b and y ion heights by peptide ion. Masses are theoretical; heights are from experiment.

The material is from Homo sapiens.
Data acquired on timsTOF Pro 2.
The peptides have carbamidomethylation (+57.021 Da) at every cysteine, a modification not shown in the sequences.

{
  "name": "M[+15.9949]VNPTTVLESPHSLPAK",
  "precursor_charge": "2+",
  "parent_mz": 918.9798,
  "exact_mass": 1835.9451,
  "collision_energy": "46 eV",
  "masses": [247.1111,315.2027,660.3021,1001.4972,1088.5293,1278.7052,1476.8057,1522.7570,1590.8486],
  "heights": [100,16,38,89,58,93,88,32,64],
  "assignment": ["b2","y3","b6","b9","b10","y12","y14","b14","y15"]
}

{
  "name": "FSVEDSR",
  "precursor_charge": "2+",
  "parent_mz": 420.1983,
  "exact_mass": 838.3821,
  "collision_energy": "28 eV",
  "masses": [235.1077,262.1510,377.1779,506.2205,605.2889,692.3210],
  "heights": [100,57,62,39,50,52],
  "assignment": ["b2","y2","y3","y4","y5","y6"]
}

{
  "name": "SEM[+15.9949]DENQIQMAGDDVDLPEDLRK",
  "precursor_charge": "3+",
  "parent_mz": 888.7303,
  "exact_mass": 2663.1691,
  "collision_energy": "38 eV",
  "masses": [364.1173,416.2980,479.1442,608.1868,686.3412,757.4203,787.3799,850.2883,851.4092,985.5313,1029.0021,1084.5997,1151.0369,1199.6266,1224.5544],
  "heights": [38,5,43,47,100,24,46,23,34,17,37,18,5,20,71],
  "assignment": ["b3","y3","b4","b5","y12++","y6","y14++","b7","y15++","y8","y18++","y9","y20++","y10","y21++"]
}

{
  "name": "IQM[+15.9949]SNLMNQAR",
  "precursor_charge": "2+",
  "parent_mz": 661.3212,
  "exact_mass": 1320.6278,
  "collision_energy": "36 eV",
  "masses": [242.1499,374.2146,389.1853,488.2576,590.2603,619.2980,703.3444,732.3821,834.3848,846.4250,933.4571,1080.4924,1147.5234,1208.5510],
  "heights": [49,71,84,61,24,73,53,41,11,51,100,78,35,9],
  "assignment": ["b2","y3","b3","y4","b5","y5","b6","y6","b7","y7","y8","y9","b10","y10"]
}

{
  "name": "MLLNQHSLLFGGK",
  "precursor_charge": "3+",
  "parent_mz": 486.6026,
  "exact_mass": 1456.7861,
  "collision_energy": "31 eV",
  "masses": [408.2242,521.3082,550.7960,607.3380,634.3923,721.4243,858.4832,986.5418,1050.5764,1100.5847],
  "heights": [80,81,99,100,55,53,71,39,40,75],
  "assignment": ["y4","y5","y10++","y11++","y6","y7","y8","y9","b9","y10"]
}

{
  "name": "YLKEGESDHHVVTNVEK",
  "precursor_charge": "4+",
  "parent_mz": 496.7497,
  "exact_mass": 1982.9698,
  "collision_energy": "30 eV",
  "masses": [375.2238,534.2922,590.3144,591.3137,632.8177,689.3828,788.4512,805.3839,925.5101,1059.4741],
  "heights": [95,100,95,70,94,81,100,92,61,55],
  "assignment": ["y3","b4","y5","b5","y11++","y6","y7","b14++","y8","b9"]
}